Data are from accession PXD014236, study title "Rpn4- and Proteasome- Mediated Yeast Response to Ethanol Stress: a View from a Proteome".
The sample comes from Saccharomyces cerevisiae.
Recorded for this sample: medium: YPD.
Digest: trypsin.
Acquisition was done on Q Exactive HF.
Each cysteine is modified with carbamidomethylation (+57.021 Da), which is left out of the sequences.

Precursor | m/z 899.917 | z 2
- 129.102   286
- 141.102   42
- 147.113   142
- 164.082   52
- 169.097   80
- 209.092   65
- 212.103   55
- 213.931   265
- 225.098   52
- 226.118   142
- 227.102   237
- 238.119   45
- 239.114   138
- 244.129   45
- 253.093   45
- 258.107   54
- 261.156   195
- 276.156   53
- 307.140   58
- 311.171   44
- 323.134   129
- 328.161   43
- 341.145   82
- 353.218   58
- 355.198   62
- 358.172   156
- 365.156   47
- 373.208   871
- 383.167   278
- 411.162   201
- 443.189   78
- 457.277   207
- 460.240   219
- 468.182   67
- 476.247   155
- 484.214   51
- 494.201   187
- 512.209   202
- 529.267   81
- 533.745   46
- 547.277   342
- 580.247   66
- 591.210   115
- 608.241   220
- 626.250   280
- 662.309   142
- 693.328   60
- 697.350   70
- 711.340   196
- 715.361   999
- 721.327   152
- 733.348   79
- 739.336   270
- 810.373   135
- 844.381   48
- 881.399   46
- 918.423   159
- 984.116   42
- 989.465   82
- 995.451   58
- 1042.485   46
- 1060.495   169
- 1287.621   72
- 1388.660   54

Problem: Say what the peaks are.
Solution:
  147.113 y1 +K
  261.156 y2 +N
  476.247 y4 +TN
  547.277 y5 +A
  662.309 y6 +D
  733.348 y7 +A
  918.423 y10 +GGA
  989.465 y11 +A
  1060.495 y12 +A
  1287.621 y14 +NI
  1388.660 y15 +T
  411.162 b4
  512.209 b5 +T
  626.250 b6 +N
  739.336 b7 +I
  810.373 b8 +A
  881.399 b9 +A
  995.451 b11 +GG
  533.745 b12++ +A
  129.102 y1-H2O
  244.129 y2-NH3
  358.172 y3-NH3
  529.267 y5-H2O
  844.381 y9-NH3
  1042.485 y12-H2O
  494.201 b5-H2O
  608.241 b6-H2O
  721.327 b7-H2O
  383.167 a4
  484.214 a5
  711.340 a7
  225.098 int. DH-CO
  239.114 int. HT
  253.093 int. DH
  258.107 int. AAD
  468.182 int. DHTN

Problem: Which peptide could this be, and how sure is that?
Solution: ASDHTNIAAGGAADATNNK
Estimated probability: 99%

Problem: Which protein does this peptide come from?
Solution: Uncharacterized protein YKL063C (YKL063C, P35725), residues 77 to 95.

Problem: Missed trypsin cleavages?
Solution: No missed cleavages.

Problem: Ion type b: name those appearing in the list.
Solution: b4, b5, b6, b7, b8, b9, b11 and b12.

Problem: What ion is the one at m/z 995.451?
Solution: The ion at m/z 995.451 is b11, corresponding to the first 11 residues (ASDHTNIAAGG), charge 1+.